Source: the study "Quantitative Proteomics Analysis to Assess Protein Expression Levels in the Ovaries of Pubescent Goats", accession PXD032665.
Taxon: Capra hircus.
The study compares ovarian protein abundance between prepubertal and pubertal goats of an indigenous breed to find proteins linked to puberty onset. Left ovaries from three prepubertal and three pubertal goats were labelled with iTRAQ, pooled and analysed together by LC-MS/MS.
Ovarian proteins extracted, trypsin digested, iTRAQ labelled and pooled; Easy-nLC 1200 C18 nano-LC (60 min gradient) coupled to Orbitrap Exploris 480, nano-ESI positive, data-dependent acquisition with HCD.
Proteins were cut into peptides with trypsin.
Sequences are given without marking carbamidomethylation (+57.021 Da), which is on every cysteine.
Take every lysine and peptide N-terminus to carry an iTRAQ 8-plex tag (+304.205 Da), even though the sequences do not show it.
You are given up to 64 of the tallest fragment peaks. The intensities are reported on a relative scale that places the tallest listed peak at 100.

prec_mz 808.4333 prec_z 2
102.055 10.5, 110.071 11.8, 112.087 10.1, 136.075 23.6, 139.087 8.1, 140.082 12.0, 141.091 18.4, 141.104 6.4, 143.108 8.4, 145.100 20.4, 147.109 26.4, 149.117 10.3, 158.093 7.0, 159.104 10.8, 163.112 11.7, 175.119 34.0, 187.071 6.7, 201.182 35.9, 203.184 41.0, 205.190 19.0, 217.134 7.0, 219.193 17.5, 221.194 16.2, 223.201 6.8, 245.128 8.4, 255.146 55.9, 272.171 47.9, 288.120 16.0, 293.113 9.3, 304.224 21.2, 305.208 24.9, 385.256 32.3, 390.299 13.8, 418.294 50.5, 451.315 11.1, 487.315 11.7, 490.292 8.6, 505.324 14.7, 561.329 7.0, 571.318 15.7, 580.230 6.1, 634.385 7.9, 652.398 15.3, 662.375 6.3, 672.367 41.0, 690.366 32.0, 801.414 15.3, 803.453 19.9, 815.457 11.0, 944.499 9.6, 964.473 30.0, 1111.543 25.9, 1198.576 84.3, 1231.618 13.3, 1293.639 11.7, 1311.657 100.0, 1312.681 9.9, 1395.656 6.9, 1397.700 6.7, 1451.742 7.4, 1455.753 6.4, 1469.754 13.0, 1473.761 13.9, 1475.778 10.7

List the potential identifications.
1. LSFYETGEIPR (very high, 99%)

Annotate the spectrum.
102.055 (imm. E) | 112.087 (imm. R-NH3) | 136.075 (imm. Y) | 158.093 (y1-NH3) | 175.119 (y1) | 187.071 (internal-GE) | 255.146 (y2-NH3) | 272.171 (y2) | 288.120 (internal-ETG) | 293.113 (internal-YE) | 385.256 (y3) | 390.299 (a1) | 418.294 (b1) | 487.315 (b2-H2O) | 505.324 (b2) | 571.318 (y5) | 634.385 (b3-H2O) | 652.398 (b3) | 672.367 (y6) | 801.414 (y7) | 815.457 (b4) | 944.499 (b5) | 964.473 (y8) | 1111.543 (y9) | 1198.576 (y10) | 1231.618 (b8)

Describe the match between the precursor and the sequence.
Referenced to the computed m/z of 808.4353, the error is -2.5 ppm.

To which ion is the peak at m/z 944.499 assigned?
Assignment for m/z 944.499: b5, i.e. the first 5 residues (LSFYE), charge 1+.

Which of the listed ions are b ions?
b1, b2, b3, b4, b5 and b8.